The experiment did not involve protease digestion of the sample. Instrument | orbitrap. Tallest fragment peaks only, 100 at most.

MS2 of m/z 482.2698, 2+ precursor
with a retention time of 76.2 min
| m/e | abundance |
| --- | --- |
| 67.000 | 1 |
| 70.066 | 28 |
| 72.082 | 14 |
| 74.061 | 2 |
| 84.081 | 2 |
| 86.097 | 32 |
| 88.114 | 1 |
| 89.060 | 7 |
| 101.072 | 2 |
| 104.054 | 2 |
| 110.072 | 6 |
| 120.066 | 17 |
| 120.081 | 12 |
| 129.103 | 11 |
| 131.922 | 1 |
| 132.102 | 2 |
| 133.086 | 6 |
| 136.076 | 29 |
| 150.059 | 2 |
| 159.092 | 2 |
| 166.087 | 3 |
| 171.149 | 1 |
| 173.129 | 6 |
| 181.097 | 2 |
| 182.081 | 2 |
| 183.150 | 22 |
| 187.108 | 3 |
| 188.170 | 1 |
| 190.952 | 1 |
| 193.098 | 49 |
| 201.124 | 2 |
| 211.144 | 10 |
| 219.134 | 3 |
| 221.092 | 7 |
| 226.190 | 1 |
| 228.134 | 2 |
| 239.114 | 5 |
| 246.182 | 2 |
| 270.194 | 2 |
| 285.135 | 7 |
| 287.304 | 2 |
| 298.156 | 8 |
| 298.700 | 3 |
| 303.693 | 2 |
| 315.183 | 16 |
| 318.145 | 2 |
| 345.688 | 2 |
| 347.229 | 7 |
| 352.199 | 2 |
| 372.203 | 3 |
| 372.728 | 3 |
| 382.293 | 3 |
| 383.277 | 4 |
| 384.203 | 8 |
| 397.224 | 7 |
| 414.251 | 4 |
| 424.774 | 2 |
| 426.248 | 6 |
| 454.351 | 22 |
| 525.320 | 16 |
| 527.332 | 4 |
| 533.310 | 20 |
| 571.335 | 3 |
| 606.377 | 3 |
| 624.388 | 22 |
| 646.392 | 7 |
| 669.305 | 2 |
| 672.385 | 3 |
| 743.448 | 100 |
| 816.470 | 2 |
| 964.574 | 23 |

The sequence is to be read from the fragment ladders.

Neutral precursor mass: 962.525 Da, from m/z 482.2698 at charge 2+.

y ions, from the C-terminus, starting at water plus a proton (19.018):
y1 120.066: +101.048 = T
y2 219.134: +99.068 = V
y3 347.229: +128.095 = K
y4 533.310: +186.081 = W
y5 646.392: +113.082 = L/I
y6 743.448: +97.056 = P
Last y ion to MH+: 220.08 = possibly G + Y

b ladder as read from the N-terminus, with a proton (1.007) as the base:
b2 221.092: +220.085 = possibly G + Y
b3 318.145: +97.053 = P

Putting the steps together: <220.085>PLWKVT. This is not a full sequence. L = Leu or Ile.

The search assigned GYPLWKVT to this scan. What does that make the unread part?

Gap 220.085 -> GY (220.085)
Whole peptide: calculated 962.523 Da, measured 962.525.

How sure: 0.99
Labelled peaks:
70.066	imm P
72.082	imm V
74.061	imm T
84.081	imm K-NH3
86.097	imm L/I
120.066	y1+
136.076	imm Y
159.092	imm W
183.150	internal PL-CO
193.098	a2+
201.124	y2-H2O+
211.144	internal PL
219.134	y2+
221.092	b2+
315.183	y5-NH3++
318.145	b3+
347.229	y3+
397.224	internal PLW
414.251	internal WKV
525.320	internal PLWK
527.332	internal LWKV
533.310	y4+
624.388	internal PLWKV
646.392	y5+
743.448	y6+